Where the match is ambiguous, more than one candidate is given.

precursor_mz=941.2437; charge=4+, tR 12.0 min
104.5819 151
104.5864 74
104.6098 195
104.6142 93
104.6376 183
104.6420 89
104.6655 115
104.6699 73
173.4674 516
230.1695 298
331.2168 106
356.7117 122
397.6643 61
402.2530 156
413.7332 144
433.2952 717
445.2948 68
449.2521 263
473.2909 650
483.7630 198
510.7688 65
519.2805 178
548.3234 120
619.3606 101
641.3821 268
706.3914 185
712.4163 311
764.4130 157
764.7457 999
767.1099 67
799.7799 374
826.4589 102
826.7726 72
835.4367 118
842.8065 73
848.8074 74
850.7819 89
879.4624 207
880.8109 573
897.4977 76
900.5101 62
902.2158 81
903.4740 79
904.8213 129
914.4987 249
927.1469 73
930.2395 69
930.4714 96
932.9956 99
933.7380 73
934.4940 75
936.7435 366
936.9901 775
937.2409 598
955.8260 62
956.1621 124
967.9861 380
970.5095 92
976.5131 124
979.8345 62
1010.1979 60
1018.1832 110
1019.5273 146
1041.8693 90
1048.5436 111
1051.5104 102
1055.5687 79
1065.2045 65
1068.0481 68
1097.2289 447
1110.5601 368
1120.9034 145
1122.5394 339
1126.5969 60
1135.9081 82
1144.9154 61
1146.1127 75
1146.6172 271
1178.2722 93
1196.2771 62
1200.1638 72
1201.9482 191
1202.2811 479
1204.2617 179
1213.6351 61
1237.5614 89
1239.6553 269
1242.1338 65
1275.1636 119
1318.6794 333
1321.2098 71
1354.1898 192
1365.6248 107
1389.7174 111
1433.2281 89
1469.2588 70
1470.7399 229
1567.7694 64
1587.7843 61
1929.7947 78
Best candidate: [TMT6plex]-TAAPAANASAASAADK[TMT6plex]PK[TMT6plex]DQDASEESADGK[TMT6plex]
Probability: 99%
Could also be: nothing close
Mods: a TMT 6/10/11-plex tag on the N-terminus, a TMT 6/10/11-plex tag on K16, a TMT 6/10/11-plex tag on K18 and a TMT 6/10/11-plex tag on K30
Formula: C146[13C]16H265N39[15N]4O58
Matched intensity: 66%
Source protein: Uncharacterized protein (CTHT_0021640, G0S3L0)
Protein positions: 47-76
Stretches of unproven order: P4-A5, A14-D15, P17-D19, S23-E24, G29-K30
Interpreted peaks:
- 433.2952: y(2)
- 548.3234: y(3)
- 619.3606: y(4)
- 706.3914: y(5)
- 835.4367: y(6)
- 1051.5104: y(8)
- 1122.5394: y(9)
- 1237.5614: y(10)
- 1365.6248: y(11)
- 967.9861: y(14)²⁺
- 1146.6172: y(15)²⁺
- 764.7457: y(15)³⁺
- 1239.6553: y(17)²⁺
- 826.7726: y(17)³⁺
- 1275.1636: y(18)²⁺
- 1318.6794: y(19)²⁺
- 879.4624: y(19)³⁺
- 1354.1898: y(20)²⁺
- 1389.7174: y(21)²⁺
- 1433.2281: y(22)²⁺
- 955.8260: y(22)³⁺
- 1097.2289: y(27)³⁺
- 1120.9034: y(28)³⁺
- 331.2168: b(1)
- 402.2530: b(2)
- 473.2909: b(3)
- 641.3821: b(5)
- 712.4163: b(6)
- 826.4589: b(7)
- 897.4977: b(8)
- 1055.5687: b(10)
- 1126.5969: b(11)
- 1213.6351: b(12)
- 1470.7399: b(15)
- 914.4987: b(16)²⁺
- 799.7799: b(19)³⁺
- 880.8109: b(21)³⁺
- 976.5131: b(24)³⁺
- 1019.5273: b(25)³⁺
- 1048.5436: b(26)³⁺
- 1110.5601: b(28)³⁺
- 445.2948: a(3)
- 936.7435: p-H2O⁴⁺
- 936.9901: p-NH3⁴⁺
- 230.1695: cleaved tag
- 937.2409: p-NH3⁴⁺ isotope
- 956.1621: y(22)³⁺ isotope

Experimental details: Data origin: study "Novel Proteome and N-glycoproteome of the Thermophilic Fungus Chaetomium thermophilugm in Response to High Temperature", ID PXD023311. The sample is from Thermochaetoides thermophila. Experimental condition: strain: CGMCC 3.17990; material: mycelium; medium: CCM medium; time: 3 days growth; temperature: 30, 50 and 55 °C mixed in one TMT set; fraction: 6. Cleaved with trypsin. MS/MS on Q Exactive Plus, fragmentation by HCD.